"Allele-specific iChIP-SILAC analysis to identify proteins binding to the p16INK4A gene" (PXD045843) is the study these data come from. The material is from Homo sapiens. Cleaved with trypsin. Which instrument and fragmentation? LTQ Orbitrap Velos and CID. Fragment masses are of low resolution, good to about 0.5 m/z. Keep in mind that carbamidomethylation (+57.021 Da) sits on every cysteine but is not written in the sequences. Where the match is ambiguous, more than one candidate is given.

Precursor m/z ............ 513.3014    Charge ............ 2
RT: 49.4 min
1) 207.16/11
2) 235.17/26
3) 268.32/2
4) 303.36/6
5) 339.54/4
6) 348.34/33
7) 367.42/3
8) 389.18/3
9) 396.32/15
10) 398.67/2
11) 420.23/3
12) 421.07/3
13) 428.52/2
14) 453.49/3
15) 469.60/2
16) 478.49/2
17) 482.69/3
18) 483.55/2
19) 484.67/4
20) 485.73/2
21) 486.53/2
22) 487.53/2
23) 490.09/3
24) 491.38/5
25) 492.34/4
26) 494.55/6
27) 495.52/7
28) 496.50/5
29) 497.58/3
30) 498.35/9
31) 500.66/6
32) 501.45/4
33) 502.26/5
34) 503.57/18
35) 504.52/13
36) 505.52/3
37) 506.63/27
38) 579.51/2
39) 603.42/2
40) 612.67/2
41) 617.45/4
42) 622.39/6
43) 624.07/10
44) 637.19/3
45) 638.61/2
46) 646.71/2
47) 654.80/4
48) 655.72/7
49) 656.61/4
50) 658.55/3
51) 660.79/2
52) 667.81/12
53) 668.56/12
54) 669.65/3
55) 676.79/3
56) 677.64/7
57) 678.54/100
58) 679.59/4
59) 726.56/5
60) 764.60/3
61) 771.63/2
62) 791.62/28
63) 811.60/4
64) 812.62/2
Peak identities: 678.54 y6; 791.62 y7 +I; 396.32 y7++; 235.17 b2 +SF; 348.34 b3 +I; 726.56 b7-H2O; 207.16 a2; 679.59 y6 13C
Best hit: SFIPSLVEK[Label:13C(6)]
Match confidence: high
PTMs: a heavy SILAC label on K9
Chemical formula: C42[13C]6H78N10O14
Theoretical neutral mass: 1024.5900 Da
Bond coverage: 2 of 8
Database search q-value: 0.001
Source protein: Ribosome biogenesis protein BOP1 (BOP1, Q14137)
Taxon: Homo sapiens
Order not shown by the fragments: S1-F2, P4-K9